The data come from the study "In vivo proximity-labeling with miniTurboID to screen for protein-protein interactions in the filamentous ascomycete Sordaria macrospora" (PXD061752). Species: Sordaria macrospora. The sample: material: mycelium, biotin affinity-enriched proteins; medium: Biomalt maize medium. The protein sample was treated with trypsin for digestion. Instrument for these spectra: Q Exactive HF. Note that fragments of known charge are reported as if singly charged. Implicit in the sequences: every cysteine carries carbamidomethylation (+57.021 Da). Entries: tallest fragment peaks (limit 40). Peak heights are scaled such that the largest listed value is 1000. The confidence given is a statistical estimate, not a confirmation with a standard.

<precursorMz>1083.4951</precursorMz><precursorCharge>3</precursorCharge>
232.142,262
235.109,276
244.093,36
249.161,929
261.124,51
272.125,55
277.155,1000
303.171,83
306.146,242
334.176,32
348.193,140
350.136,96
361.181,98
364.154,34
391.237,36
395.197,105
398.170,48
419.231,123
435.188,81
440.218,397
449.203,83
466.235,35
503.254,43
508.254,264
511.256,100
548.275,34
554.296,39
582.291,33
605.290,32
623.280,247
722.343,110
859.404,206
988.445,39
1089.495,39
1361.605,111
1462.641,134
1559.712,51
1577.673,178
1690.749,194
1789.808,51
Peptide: YLYAAEGGEGVDAYVIDTGTNTEHVDFEGR
Posterior probability: 99%
Monoisotopic mass: 3247.4582 Da | Error: +1.6 ppm | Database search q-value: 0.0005 | Order not fixed by the main ion series: Y1-L2, E6-Y14, G19-N21, G29-R30
Labelled peaks:
ion	m/z
y(2)	232.14
int(YA)	235.11
int(EGG)	244.09
a(2)	249.16
int(AAE)	272.13
b(2)	277.16
int(YAA)	306.15
int(AYV)	334.18
int(LYA)	348.19
int(DAY)	350.14
y(3)	361.18
int(LYAA)	419.23
int(YAAE)	435.19
b(3)	440.22
int(VDAY)	449.20
y(4)	508.25
b(4)	511.26
a(5)	554.30
b(5)	582.29
y(5)	623.28
y(6)	722.34
y(7)	859.40
y(8)	988.45
y(9)	1089.50
y(12)	1361.61
y(13)	1462.64
y(14)	1577.67
y(15)	1690.75
y(16)	1789.81